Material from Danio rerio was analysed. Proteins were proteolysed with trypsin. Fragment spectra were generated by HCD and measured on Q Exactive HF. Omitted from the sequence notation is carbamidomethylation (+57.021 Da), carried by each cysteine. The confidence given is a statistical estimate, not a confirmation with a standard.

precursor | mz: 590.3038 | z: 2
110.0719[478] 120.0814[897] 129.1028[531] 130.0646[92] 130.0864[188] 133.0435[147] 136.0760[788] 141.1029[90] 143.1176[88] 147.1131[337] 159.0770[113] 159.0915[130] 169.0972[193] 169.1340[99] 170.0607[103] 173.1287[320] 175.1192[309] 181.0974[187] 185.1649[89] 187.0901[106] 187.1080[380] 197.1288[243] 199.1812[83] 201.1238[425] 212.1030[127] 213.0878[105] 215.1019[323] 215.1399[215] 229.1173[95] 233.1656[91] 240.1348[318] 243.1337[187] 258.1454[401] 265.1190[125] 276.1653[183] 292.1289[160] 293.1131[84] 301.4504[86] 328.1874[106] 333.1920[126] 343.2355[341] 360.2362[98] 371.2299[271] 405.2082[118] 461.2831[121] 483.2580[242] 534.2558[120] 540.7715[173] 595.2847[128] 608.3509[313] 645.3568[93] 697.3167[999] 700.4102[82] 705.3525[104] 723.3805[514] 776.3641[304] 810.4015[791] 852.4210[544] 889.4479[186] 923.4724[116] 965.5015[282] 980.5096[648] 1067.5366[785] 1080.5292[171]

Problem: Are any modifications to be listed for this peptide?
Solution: No, nothing to report.

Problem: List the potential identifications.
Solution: VDLEDFTGRK
Match confidence: confident, 99%

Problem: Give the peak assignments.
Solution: 120.0814 [imm(F)] | 129.1028 [y1-H2O+] | 130.0864 [y1-NH3+] | 147.1131 [y1+] | 187.1080 [a2+] | 215.1019 [b2+] | 328.1874 [b3+] | 360.2362 [y3+] | 461.2831 [y4+] | 483.2580 [y8++] | 540.7715 [y9++] | 608.3509 [y5+] | 723.3805 [y6+] | 852.4210 [y7+] | 965.5015 [y8+] | 1080.5292 [y9+]
Probable second peptide in the scan: ISGLIYEETR, charge 2, m/z 590.82; its peaks: 175.1192 [y1+] | 201.1238 [b2+] | 258.1454 [b3+] | 276.1653 [y2+] | 371.2299 [b4+] | 405.2082 [y3+] | 534.2558 [y4+] | 697.3167 [y5+] | 810.4015 [y6+] | 980.5096 [y8+] | 1067.5366 [y9+]